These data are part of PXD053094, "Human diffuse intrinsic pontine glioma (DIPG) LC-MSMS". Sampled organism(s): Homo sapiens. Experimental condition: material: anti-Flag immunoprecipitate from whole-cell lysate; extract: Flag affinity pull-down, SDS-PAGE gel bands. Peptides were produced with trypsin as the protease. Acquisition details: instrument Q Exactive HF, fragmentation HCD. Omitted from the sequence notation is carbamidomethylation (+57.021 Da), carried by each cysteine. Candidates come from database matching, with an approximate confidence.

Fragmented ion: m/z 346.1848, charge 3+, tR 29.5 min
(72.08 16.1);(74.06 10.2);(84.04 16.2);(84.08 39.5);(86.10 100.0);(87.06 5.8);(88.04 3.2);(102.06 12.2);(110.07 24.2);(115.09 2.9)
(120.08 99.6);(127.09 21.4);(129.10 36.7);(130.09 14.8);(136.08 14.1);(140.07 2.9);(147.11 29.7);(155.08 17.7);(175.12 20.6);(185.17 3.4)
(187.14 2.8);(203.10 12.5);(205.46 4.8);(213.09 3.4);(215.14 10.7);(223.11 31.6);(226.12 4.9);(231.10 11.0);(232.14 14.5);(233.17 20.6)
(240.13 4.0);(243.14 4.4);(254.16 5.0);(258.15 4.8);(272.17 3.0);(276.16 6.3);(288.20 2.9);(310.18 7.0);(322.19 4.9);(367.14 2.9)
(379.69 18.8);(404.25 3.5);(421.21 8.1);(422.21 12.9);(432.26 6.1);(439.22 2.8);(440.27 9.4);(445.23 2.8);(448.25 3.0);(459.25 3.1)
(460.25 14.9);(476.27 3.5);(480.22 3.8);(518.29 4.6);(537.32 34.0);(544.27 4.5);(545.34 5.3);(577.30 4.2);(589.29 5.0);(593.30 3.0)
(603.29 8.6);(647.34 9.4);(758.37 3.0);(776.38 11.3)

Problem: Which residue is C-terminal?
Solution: It is lysine (K).

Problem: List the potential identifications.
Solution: FIEENKEK
Confidence in the match: 99%
Close rivals: nothing close

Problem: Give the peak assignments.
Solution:
ion	m/z
y1	147.11
y1(2+)	74.06
y2	276.16
y3	404.25
y4	518.29
y5	647.34
y6	776.38
y7(2+)	445.23
y1-H2O	129.10
y1-NH3	130.09
y2-H2O	258.15
y6-H2O	758.37
y6-H2O(2+)	379.69
a2	233.17
int IE-CO	215.14
int IE	243.14
E-H2O immonium	84.04
K-NH3 immonium	84.08
L/I immonium	86.10
N immonium	87.06
E immonium	102.06
F immonium	120.08

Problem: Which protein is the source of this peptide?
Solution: Structural maintenance of chromosomes protein 4 (SMC4, Q9NTJ3), residues 382 to 389.

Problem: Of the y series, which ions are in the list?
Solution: y1, y2, y3, y4, y5, y6 and y7.

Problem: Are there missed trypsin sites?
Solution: Missed after K6; count 1.